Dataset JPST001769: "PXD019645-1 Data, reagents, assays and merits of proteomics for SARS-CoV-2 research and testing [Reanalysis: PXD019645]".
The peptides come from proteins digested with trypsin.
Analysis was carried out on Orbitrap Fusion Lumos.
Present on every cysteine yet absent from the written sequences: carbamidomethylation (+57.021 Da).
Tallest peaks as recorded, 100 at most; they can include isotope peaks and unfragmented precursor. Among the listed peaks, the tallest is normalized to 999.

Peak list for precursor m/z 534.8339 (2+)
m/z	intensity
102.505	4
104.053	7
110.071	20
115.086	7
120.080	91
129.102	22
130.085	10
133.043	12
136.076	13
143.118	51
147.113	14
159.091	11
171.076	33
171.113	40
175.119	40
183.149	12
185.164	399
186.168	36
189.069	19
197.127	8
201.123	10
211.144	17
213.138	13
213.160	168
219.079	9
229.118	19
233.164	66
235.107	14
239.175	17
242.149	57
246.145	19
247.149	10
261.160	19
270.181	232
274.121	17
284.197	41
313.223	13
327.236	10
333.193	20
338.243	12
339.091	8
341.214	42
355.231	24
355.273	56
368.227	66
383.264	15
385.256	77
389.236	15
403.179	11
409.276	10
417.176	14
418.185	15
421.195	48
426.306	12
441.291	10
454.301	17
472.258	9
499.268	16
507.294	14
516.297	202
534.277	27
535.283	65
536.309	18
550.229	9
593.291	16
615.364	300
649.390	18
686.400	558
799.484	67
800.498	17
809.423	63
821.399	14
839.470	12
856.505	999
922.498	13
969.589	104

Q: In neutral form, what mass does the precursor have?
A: From (m/z − 1.00728) × 2 we get 1067.653 Da.

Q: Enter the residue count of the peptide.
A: Residue count: 10.

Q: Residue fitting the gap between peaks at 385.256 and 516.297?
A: Taking the difference yields 131.041, in agreement with methionine (M), residue mass 131.040.

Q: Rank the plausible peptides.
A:
- VLGLAVMPLR, 0.99

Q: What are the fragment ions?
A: 175.119 is y1 | 385.256 is y3 | 516.297 is y4 | 615.364 is y5 | 686.400 is y6 | 799.484 is y7 | 856.505 is y8 | 969.589 is y9 | 213.160 is b2 | 270.181 is b3 | 383.264 is b4 | 454.301 is b5 | 368.227 is y3-17 | 499.268 is y4-17 | 185.164 is a2 | 426.306 is a5 | 143.118 is int(LG-28) | 171.113 is int(LG) | 183.149 is int(PL-28) | 211.144 is int(PL) | 242.149 is int(GLA) | 284.197 is int(LGL) | 355.231 is int(LGLA) | 104.053 is immonium M | 186.168 is a2 M+1

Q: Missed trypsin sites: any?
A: The peptide contains none.

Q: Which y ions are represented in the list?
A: y1, y3, y4, y5, y6, y7, y8 and y9.

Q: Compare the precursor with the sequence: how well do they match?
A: The theoretical m/z is 534.8335, which gives an error of +0.7 ppm.